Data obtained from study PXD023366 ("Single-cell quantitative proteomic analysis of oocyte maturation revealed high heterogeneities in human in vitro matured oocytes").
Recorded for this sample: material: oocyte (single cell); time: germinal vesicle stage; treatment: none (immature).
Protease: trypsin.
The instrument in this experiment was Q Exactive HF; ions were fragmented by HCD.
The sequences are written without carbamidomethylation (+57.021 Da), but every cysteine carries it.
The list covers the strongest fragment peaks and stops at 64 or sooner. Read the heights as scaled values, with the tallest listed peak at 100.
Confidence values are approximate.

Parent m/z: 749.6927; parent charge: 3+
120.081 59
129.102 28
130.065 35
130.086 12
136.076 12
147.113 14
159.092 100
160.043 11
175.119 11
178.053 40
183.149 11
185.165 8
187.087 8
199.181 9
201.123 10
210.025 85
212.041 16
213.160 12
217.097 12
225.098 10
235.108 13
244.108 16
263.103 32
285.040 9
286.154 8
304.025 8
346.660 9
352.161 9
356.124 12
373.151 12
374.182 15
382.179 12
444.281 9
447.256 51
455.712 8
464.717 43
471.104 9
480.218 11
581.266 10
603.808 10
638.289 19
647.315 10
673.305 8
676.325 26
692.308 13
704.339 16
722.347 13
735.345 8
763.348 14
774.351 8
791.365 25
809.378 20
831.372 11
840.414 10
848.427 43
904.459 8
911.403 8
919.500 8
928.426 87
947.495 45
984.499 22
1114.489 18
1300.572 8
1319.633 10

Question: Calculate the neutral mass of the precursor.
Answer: Neutral mass = 3 × (m/z − 1.00728) = 2246.056 Da.

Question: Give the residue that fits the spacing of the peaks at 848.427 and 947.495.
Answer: A residue mass of 99.068, that of valine (V), matches the observed gap of 99.068.

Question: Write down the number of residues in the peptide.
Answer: It has 21 residues.

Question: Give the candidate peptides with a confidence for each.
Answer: VDHQTGPIVWGEPGTNGQHAF
Assignment confidence: 99%
Not ruled out: n/a

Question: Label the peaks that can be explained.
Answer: 374.18 [y3]; 673.31 [y6]; 774.35 [y7]; 831.37 [y8]; 928.43 [y9]; 464.72 [y9 2+]; 1114.49 [y11]; 1300.57 [y12]; 352.16 [b3]; 480.22 [b4]; 581.27 [b5]; 638.29 [b6]; 735.35 [b7]; 848.43 [b8]; 947.50 [b9]; 1319.63 [b12]; 911.40 [y9-NH3]; 455.71 [y9-H2O 2+]; 919.50 [a9]; 185.17 [int IV-CO]; 213.16 [int IV]; 244.11 [int WG]; 286.15 [int VW]; 373.15 [int WGE]; 120.08 [Imm-F]; 159.09 [Imm-W]